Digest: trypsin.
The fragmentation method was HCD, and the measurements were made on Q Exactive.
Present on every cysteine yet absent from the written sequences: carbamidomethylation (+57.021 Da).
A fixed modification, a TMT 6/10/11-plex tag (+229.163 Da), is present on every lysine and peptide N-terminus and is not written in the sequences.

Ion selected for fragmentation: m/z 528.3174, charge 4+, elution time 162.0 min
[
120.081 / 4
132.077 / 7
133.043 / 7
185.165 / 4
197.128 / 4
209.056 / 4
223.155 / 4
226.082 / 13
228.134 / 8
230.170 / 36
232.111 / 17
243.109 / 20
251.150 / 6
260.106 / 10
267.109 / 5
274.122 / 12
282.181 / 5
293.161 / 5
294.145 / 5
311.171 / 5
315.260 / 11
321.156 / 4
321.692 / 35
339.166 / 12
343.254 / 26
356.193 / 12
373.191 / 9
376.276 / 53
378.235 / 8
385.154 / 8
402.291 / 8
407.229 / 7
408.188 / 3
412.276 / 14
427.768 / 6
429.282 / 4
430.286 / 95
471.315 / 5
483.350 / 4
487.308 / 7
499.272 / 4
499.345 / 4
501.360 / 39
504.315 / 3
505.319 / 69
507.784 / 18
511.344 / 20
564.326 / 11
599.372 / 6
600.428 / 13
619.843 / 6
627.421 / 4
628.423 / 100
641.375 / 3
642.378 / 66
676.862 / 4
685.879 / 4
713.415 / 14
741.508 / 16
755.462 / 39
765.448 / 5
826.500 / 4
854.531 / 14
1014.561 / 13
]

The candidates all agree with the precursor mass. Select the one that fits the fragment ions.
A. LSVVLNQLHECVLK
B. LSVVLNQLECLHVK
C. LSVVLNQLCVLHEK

C, peptide LSVVLNQLCVLHEK. Number of matched b and y ions: 8 for A, 8 for B and 15 for C.

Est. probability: 0.99
Peak identities: b4 = 628.423; b2 = 430.286; y2 = 505.319; y3 = 642.378; y1 = 376.276; y4 = 755.462; a3 = 501.360; intact tag = 230.170; y3++ = 321.692; b1 = 343.254; int NQ = 243.109; b3-H2O = 511.344; y6++ = 507.784; int CV-CO = 232.111; b5 = 741.508; b2-H2O = 412.276; y5 = 854.531; y6 = 1014.561; a4 = 600.428; int LNQ = 356.193; int LC = 274.122; y7++ = 564.326; a1 = 315.260; int CV = 260.106; int LCV = 373.191; y4++ = 378.235; int LN = 228.134; a2 = 402.291; y2-H2O = 487.308; C(cam) immonium = 133.043; y8-NH3++ = 619.843; int LH = 251.150; y5++ = 427.768; int HE = 267.109; y6-NH3++ = 499.272; int LH-CO = 223.155; y9-NH3++ = 676.862